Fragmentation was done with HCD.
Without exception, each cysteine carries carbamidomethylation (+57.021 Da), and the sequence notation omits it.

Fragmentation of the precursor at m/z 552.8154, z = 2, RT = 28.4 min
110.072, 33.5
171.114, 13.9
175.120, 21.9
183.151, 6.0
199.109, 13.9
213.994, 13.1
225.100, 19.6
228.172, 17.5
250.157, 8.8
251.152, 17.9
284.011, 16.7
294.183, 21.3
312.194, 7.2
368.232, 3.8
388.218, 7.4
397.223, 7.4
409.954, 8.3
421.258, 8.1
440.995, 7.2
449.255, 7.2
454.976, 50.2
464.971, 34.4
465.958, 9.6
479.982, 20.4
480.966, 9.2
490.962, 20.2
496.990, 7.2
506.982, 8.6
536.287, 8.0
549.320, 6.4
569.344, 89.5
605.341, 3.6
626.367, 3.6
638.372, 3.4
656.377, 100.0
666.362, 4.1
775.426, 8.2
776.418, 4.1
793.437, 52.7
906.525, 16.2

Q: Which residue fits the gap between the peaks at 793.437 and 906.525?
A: The difference is 113.088, which corresponds to leucine or isoleucine (L/I), residue mass 113.084.

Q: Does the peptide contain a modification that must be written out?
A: No, none to report.

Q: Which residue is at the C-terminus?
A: That is arginine (R).

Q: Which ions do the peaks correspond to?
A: Imm-H (110.072); a2 (171.114); y1 (175.120); b2 (199.109); internal-HS (225.100); internal-LH (251.152); b3-18 (294.183); b3 (312.194); y3-17 (368.232); y7-18^2 (388.218); y7^2 (397.223); a4 (421.258); b4 (449.255); b5 (536.287); y5 (569.344); y6-18 (638.372); y6 (656.377); y7-18 (775.426); y7-17 (776.418); y7 (793.437); y8 (906.525)

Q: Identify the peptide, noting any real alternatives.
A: TPLHSPSPIR
Confidence: almost certain, 99%

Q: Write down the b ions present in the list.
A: b2, b3, b4 and b5.